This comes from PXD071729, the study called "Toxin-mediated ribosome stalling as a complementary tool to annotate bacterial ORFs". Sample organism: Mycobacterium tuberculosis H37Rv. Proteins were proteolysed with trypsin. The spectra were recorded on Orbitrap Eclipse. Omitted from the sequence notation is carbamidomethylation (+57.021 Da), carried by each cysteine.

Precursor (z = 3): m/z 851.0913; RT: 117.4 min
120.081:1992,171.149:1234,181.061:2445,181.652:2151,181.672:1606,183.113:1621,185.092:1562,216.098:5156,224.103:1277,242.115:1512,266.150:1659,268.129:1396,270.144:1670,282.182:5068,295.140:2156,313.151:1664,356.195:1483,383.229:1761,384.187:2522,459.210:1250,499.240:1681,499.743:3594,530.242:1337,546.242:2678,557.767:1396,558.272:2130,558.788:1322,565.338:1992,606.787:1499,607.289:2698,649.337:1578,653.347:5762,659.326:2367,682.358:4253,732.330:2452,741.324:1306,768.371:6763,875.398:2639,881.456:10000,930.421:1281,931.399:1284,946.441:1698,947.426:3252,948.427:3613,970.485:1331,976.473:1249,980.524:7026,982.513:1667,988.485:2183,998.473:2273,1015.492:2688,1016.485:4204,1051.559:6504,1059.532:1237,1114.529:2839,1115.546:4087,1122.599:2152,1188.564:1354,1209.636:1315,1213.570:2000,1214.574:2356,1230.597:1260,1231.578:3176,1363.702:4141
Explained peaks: 653.35 y5, 768.37 y6 +D, 881.46 y7 +I, 980.52 y8 +V, 1051.56 y9 +A, 1122.60 y10 +A, 1209.64 y11 +S, 1363.70 y13 +PG, 682.36 y13++, 546.24 b5, 659.33 b6 +I, 875.40 b8 +TD, 988.49 b9 +I, 1188.56 b11 +AE, 270.14 b3-H2O, 216.10 int. GSA, 224.10 int. PGS-H2O, 242.12 int. PGS, 313.15 int. PGSA, 384.19 int. PGSAA, 459.21 int. SLEE, 120.08 imm. F
Putative peptide: SSLEEITDIAEPGSAAVIDFMTVR
Confidence: 99%
Modified residues: none
Formula: C110H179N27O40S
Theoretical neutral mass: 2550.2523 Da
Mass error: -0.1 ppm
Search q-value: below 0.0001
From protein: Salicylate synthase (mbtI, P9WFX1)
Location: 304-327
Neutral mass: 2550.252 Da
Order not shown by the fragments: S1-E5, T7-D8, A10-E11, P12-G13, F20-R24